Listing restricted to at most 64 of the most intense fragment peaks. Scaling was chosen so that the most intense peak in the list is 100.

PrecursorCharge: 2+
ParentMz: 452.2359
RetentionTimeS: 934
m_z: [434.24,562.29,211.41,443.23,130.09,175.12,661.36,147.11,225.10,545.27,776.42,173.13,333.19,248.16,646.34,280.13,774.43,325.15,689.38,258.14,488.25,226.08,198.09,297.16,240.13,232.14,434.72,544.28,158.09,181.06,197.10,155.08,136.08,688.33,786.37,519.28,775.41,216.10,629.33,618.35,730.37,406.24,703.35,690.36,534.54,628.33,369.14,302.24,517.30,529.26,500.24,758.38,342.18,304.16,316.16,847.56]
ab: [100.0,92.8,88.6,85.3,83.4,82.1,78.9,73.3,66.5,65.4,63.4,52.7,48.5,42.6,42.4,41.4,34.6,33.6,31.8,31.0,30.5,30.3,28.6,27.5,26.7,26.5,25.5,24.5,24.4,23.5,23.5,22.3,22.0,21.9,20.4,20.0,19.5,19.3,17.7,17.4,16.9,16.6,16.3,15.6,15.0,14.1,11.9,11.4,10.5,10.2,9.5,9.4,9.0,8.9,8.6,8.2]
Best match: QNVQTTGR [almost certain]
Mods: none
Formula: C35H62N14O14
Bonds covered: 6 of 7
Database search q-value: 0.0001
Source protein: FMR1-interacting protein NUFIP1 (Nufip1, Q9QXX8)
Species: Mus musculus
Neutral mass: 902.457 Da
Order not fixed by the main ion series: Q1-N2
Identified fragments: 158.09 y1-NH3; 175.12 y1; 225.10 b2-H2O; 226.08 b2-NH3; 232.14 y2; 316.16 y3-NH3; 325.15 b3-NH3; 333.19 y3; 342.18 b3; 434.24 y4; 443.23 p-H2O²⁺; 544.28 y5-H2O; 545.27 y5-NH3; 562.29 y5; 661.36 y6; 758.38 y7-NH3
Likely co-fragmented peptide: KSAVAAETK/2 at m/z 452.76, with 147.11 y1; 248.16 y2; 519.28 y5; 618.35 y6; 689.38 y7; 776.42 y8

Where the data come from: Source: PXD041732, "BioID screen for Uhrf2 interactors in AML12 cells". The material is from Mus musculus. Peptides were produced with trypsin as the protease. The peptides were measured on Q Exactive HF.